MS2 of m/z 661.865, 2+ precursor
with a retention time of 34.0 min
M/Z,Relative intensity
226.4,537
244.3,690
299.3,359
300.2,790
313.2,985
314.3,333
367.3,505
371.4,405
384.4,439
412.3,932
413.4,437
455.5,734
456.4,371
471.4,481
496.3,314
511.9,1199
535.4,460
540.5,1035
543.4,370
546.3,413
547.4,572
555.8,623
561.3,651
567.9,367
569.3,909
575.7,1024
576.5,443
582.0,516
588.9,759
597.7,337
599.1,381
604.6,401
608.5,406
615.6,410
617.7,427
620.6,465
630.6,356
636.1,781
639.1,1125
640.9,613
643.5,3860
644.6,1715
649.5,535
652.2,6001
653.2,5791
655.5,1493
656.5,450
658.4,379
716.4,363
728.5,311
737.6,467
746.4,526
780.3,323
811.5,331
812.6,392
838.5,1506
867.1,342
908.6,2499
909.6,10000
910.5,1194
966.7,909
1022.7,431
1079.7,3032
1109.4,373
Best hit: WGLQTGHSVLPK
Certainty: very high, 99%
Other possibilities: -
Modifications: none | Share of listed intensity explained: 21% | Bond coverage: 4 of 11 | Measured neutral mass: 1321.715 Da
Ions assigned: {"y5": 543.4, "y7": 737.6, "y8": 838.5, "b6": 643.5, "y10++ or b10++": 540.5, "b5-NH3 or y11++": 569.3, "y9 or b9": 966.7, "y10 or b10": 1079.7, "b6 iso1": 644.6}

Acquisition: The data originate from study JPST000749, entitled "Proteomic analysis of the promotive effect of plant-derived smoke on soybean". Protein extraction and digestion followed by LC-MS/MS on an LTQ Orbitrap. Sample conditions: organism: Glycine max (soybean). The digesting enzyme was trypsin. Source instrument: LTQ Orbitrap. The fragment scans are low resolution (about ±0.5 m/z).